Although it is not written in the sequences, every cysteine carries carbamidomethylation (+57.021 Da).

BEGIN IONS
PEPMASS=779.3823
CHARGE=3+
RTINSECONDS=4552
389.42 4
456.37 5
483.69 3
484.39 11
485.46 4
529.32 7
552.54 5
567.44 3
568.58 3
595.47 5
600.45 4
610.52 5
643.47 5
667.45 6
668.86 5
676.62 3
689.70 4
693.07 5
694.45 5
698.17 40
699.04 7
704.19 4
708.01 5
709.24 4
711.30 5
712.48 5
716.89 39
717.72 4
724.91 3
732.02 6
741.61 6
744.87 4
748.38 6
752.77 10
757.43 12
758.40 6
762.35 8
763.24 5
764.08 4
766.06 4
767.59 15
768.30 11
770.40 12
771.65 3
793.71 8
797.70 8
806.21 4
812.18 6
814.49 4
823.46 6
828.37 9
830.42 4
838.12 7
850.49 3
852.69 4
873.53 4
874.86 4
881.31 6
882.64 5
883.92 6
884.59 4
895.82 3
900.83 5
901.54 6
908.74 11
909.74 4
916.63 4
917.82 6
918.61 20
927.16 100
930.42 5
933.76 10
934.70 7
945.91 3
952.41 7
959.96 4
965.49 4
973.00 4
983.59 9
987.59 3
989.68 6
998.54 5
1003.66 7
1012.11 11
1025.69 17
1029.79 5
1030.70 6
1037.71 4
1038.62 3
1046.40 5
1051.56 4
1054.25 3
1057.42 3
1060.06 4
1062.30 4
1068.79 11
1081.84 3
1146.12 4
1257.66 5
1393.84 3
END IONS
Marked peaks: 667.45 -> y5, 814.49 -> y6, 1057.42 -> y8, 757.43 -> y12²⁺, 927.16 -> y15²⁺, 983.59 -> y16²⁺, 1012.11 -> y17²⁺, 1068.79 -> y18²⁺, 484.39 -> b5, 694.45 -> b7, 823.46 -> b8, 952.41 -> b9, 1051.56 -> b10, 1393.84 -> b13, 762.35 -> b14²⁺, 752.77 -> b14-H2O²⁺, 485.46 -> b5 isotope
Proposed peptide: AELGIPLEEVDLNEM[+15.9949]DYLTR
Confidence in the match: firm, 99%
Mods: oxidation on M15
Calculated monoisotopic mass: 2335.1253 Da
Mass error: -0.1 ppm
Share of listed intensity explained: 29%
Source protein: Isopentenyl-diphosphate Delta-isomerase 1 (Idi1, P58044)
Organism: Mus musculus
Precursor neutral mass: 2335.125 Da
Residues the ladder does not order: A1-E2, P6-L7, D11-L12, D16-R20

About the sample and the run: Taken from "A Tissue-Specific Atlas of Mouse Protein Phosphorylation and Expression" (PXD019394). Taxonomy: Mus musculus. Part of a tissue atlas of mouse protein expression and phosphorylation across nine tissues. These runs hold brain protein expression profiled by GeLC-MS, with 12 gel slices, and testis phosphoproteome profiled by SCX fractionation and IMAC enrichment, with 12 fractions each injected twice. Sample conditions: run type: fraction series; material: brain; extract: whole proteome, in-gel tryptic digest; fraction: 11. Digestion protease: trypsin. Instrument: LTQ Orbitrap; fragmentation: CID. Low-resolution MS/MS; allow 0.5 m/z on fragment masses.